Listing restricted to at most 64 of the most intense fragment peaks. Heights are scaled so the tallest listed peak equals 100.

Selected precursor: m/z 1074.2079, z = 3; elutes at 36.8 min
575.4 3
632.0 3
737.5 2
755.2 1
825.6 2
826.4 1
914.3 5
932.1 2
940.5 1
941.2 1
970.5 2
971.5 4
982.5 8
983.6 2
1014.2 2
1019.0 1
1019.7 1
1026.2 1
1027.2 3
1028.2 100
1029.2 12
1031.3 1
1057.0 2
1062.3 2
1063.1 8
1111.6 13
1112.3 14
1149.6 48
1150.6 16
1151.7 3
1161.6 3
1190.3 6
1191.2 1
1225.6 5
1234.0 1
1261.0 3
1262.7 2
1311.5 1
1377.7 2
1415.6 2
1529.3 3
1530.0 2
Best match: QAIDGDTAQVGPQIAEHLNIPNISYAEDIK 0.90
PTMs: none
Chemical formula: C140H222N38O49
Calculated monoisotopic mass: 3219.6048 Da
Error: -0.9 ppm
Backbone bonds with an ion: 5 of 29
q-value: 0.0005
From protein: Electron transfer flavoprotein small subunit (B2M23_01175, A0AAC9W1U6)
Position in protein: 118-147
Protein's organism: Eubacterium limosum
Peak labels:
  1149.6 y10+
  1262.7 y11+ +I
  632.0 y11++
  1111.6 y20++
  1225.6 y22++ +QV
  1261.0 y23++ +A
  982.5 b10-NH3+
  983.6 b10-NH3+ isotope
  1150.6 y10+ isotope

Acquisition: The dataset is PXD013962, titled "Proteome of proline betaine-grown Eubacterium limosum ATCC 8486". The sample was prepared from Eubacterium limosum. The study asks which enzymes let the human gut acetogen Eubacterium limosum demethylate proline betaine to N-methyl proline. Cells grown on defined medium with proline betaine were profiled by proteomics, and the proteomes were compared with lactate-grown cells to find the proline betaine:tetrahydrofolate methyltransferase system. Anaerobic cultures harvested at OD600 0.45; cryogrinding, RIPA and urea/thiourea lysis, TCA precipitation, trypsin digestion; 2D LC (high-pH C18, 8 fractions, then low-pH C18) on Orbitrap Fusion with CID/ETD ion-trap MS2. Sample conditions: strain: ATCC 8486; material: cells; medium: defined medium with 50 mM proline betaine; treatment: growth substrate proline betaine. Protease: trypsin. Instrument = Orbitrap Fusion. The fragment scans are low resolution (about ±0.5 m/z).